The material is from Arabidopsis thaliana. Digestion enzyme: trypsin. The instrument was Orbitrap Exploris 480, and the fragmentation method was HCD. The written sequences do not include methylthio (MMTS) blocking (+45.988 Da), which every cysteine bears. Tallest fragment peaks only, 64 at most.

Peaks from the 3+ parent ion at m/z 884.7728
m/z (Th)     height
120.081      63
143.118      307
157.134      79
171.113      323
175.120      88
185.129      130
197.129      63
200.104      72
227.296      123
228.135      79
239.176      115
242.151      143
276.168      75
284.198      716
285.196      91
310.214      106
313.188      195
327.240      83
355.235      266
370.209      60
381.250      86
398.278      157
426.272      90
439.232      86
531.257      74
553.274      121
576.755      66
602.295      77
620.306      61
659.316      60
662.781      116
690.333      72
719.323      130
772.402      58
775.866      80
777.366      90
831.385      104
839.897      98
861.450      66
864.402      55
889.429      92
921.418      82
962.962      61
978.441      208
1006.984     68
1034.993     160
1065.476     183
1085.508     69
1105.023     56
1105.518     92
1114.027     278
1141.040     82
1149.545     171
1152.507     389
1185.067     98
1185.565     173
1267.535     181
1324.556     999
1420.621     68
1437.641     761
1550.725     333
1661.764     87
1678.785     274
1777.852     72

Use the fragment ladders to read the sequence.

The precursor, m/z 884.7728 with charge state 3+, has neutral mass 2651.297 Da.

y ladder as read from the C-terminus, with water plus a proton (19.018) as the base:
y1 175.120: +156.102 = R
y2 276.168: +101.048 = T
y3 439.232: +163.064 = Y
y4 553.274: +114.042 = N
y5 690.333: +137.059 = H
y6 777.366: +87.033 = S
y7 864.402: +87.036 = S
y8 921.418: +57.016 = G
y9 978.441: +57.023 = G
y10 1065.476: +87.035 = S
y11 1152.507: +87.031 = S
y12 1267.535: +115.028 = D
y13 1324.556: +57.021 = G
y14 1437.641: +113.085 = L/I
y15 1550.725: +113.084 = L/I
y16 1678.785: +128.060 = Q
y17 1777.852: +99.067 = V
From the last y ion to the whole peptide (MH+): 874.45 = a gap of unknown composition

b ions, from the N-terminus, starting at a proton (1.007):
b2 171.113: +170.106 = tentatively A + V, or G + L/I, order unknown
b3 284.198: +113.085 = L/I
b4 355.235: +71.037 = A
b5 426.272: +71.037 = A

Given the precursor mass, the b ion at 426.272 and the y ion at 1777.852 break bonds that are 449.19 apart: a gap of unknown composition

That gives [170.106 Da]LAA[449.19 Da]VQLLGDSSGGSSHNYTR; these steps do not settle the rest. Each L may be isoleucine.

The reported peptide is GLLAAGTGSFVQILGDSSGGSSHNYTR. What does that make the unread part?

170.106 = GL (calculated 170.106)
449.19 = GTGSF (calculated 449.191)
Peptide mass: 2651.294 Da (calculated).

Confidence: 99%
Explained peaks: 120.081 = immonium F, 143.118 = a2, 157.134 = int LA-CO, 171.113 = b2, 175.120 = y1, 185.129 = int LA, 200.104 = int AAG, 228.135 = int VQ, 242.151 = int QI, 276.168 = y2, 284.198 = b3, 313.188 = int LAAG, 327.240 = a4, 355.235 = b4, 398.278 = a5, 426.272 = b5, 439.232 = y3, 553.274 = y4, 576.755 = y11++, 662.781 = y13++, 690.333 = y5, 719.323 = y14++, 775.866 = y15++, 777.366 = y6, 831.385 = y16-NH3++, 839.897 = y16++, 864.402 = y7, 889.429 = y17++, 921.418 = y8, 962.962 = y18++, 978.441 = y9, 1034.993 = y20++, 1065.476 = y10, 1085.508 = y21++, 1105.023 = y22-H2O++, 1105.518 = y22-NH3++, 1114.027 = y22++, 1141.040 = y23-NH3++, 1149.545 = y23++, 1152.507 = y11, 1185.067 = y24++, 1185.565 = y24++ isotope, 1267.535 = y12, 1324.556 = y13, 1420.621 = y14-NH3, 1437.641 = y14, 1550.725 = y15, 1661.764 = y16-NH3, 1678.785 = y16, 1777.852 = y17